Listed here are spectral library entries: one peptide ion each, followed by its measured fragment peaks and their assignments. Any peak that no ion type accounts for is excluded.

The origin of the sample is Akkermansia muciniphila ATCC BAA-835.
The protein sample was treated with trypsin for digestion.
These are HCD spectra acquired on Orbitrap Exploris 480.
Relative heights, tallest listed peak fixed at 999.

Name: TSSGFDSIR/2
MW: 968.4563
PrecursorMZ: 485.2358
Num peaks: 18
120.081 119 immonium F
145.061 52 internal-SG
147.077 32 internal-SS-CO
161.092 397 a2
171.076 96 b2-H2O
175.071 26 internal-SS
175.119 146 y1
189.087 201 b2
258.108 52 b3-H2O
375.235 215 y3
382.191 77 y7-H2O 2+
490.261 271 y4
637.330 186 y5
694.352 471 y6
763.376 53 y7-H2O
781.384 999 y7
850.405 51 y8-H2O
868.416 220 y8
Est. probability: 0.99

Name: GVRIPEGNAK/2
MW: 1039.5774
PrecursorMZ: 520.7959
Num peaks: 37
102.055 128 immonium E
129.102 805 a2
130.086 302 y1-NH3
147.113 630 y1
157.097 110 b2
199.108 106 internal-PE-CO
200.139 78 y2-H2O
218.150 333 y2
227.102 95 internal-PE
284.125 77 internal-PEG
296.172 139 b3-NH3
313.198 238 b3
315.167 62 y3-NH3
332.193 58 y3
372.185 49 y4-NH3
389.215 264 y4
398.286 140 a4
403.712 84 b8-NH3 2+
412.224 156 b8 2+
426.283 289 b4
434.235 45 y8-NH3 2+
447.744 60 b9 2+
511.793 179 precursor-H2O 2+
512.279 398 precursor-NH3 2+
598.282 64 y6-NH3
615.309 363 y6
624.379 110 a6
652.378 509 b6
681.401 59 a7
709.398 418 b7
728.391 133 y7
795.444 187 a8
823.443 999 b8
866.484 712 y8-H2O
876.464 53 b9-H2O
884.496 53 y8
894.480 545 b9
Est. probability: 0.99

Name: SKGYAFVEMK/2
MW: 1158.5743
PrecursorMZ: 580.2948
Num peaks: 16
120.081 104 immonium F
129.102 999 y1-H2O
136.076 190 immonium Y
147.113 89 y1
199.108 187 b2-NH3
216.134 205 b2
256.129 166 b3-NH3
278.153 148 y2
407.198 72 y3
506.264 70 y4
536.778 84 y9 2+
653.335 88 y5
724.366 158 y6
882.440 56 b8
887.436 103 y7
944.455 693 y8
Est. probability: 0.99